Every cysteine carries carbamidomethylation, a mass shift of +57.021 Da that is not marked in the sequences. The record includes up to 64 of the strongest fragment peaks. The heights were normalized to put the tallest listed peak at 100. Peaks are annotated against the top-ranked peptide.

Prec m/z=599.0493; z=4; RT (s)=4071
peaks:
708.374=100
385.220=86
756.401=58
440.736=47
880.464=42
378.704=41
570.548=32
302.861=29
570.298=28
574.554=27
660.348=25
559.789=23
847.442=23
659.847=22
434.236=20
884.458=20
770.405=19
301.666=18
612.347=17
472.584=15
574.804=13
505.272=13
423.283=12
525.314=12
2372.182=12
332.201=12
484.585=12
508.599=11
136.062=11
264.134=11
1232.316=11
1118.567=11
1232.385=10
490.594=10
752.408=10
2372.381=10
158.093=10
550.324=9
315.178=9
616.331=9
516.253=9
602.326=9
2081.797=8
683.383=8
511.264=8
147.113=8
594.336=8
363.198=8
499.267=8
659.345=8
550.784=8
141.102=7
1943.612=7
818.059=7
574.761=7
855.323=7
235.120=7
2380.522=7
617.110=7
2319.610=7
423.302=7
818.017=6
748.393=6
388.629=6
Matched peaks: y3 +STR (363.20), y4 +A (434.24), y5 +A (505.27), y6 +P (602.33), y6++ (301.67), y7 +G (659.35), y8 +P (756.40), y8++ (378.70), y10 +GA (884.46), y11++ +H (511.26), y12 +P (1118.57), y12++ (559.79), y13++ +L (616.33), y14++ +S (659.85), y15++ +P (708.37), y15+++ (472.58), b3 +ASR (315.18), b3++ (158.09), b5 +PL (525.31), b6 +S (612.35), b7 +A (683.38), y12-H2O++ (550.78), b6-H2O (594.34), b8-H3PO4 (752.41), b9-H3PO4 (880.46), b9-H3PO4++ (440.74), b16-H3PO4++ (770.41), b18-H3PO4++ (847.44), p-H3PO4++++ (574.55), internal-PH (235.12), p-H3PO4++++ isotope (574.80), y14++ isotope (660.35)
Best match: ASRPLSAS(ph)QPSLPHGAPGPAASTR, 99%
Modified residues: phosphorylation on S8 | Elemental formula: C98H162N33O35P | Precursor mass error: +1.3 ppm | Share of listed intensity explained: 61% | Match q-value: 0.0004 | Protein's organism: Homo sapiens

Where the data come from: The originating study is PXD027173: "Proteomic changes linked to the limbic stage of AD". Sampled organism(s): Homo sapiens. Experimental condition: material: brain tissue, entorhinal cortex; clinical group: Alzheimer's disease (Braak stage III-IV); extract: Fe(III)-IMAC phosphopeptide enrichment. The protease here was trypsin. MS instrument: Q Exactive HF | fragmentation: HCD.